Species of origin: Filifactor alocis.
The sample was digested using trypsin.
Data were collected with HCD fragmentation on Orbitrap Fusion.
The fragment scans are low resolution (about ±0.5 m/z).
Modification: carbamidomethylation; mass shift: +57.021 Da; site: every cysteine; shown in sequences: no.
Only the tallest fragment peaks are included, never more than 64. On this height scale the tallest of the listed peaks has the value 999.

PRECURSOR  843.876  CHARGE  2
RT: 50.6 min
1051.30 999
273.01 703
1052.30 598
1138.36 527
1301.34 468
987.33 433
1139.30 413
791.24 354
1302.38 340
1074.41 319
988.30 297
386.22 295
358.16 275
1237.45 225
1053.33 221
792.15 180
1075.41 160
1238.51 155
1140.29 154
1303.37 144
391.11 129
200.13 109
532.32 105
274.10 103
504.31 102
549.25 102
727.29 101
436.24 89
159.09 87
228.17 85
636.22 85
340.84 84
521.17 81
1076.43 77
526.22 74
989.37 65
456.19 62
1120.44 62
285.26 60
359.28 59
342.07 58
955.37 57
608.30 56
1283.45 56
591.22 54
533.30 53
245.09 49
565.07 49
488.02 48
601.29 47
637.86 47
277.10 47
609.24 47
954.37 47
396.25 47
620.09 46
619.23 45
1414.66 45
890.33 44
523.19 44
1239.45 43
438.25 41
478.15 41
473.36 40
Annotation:
m/z 436.24: y_3 +M(ox)NR
m/z 565.07: y_4 +E
m/z 791.24: y_6 +PE
m/z 954.37: y_7 +Y
m/z 1051.30: y_8 +P
m/z 526.22: y_8(2+)
m/z 1138.36: y_9 +S
m/z 1301.34: y_10 +Y
m/z 1414.66: y_11 +I
m/z 159.09: b_2 +TG
m/z 273.01: b_3 +N
m/z 386.22: b_4 +I
m/z 549.25: b_5 +Y
m/z 636.22: b_6 +S
m/z 1120.44: y_9-18
m/z 1283.45: y_10-18
m/z 619.23: b_6-17
m/z 245.09: a_3
m/z 358.16: a_4
m/z 521.17: a_5
m/z 608.30: a_6
m/z 792.15: y_6 M+1
m/z 1052.30: y_8 M+1
m/z 1139.30: y_9 M+1
m/z 1302.38: y_10 M+1
Proposed peptide: TGNIYSPYPEEM(ox)NR (0.99)
Share of listed intensity explained: 60% | Bond coverage: 9 of 13 | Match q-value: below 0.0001 | Observed mass: 1685.737 Da | Residues the ladder does not order: T1-G2, P9-E10, M12-R14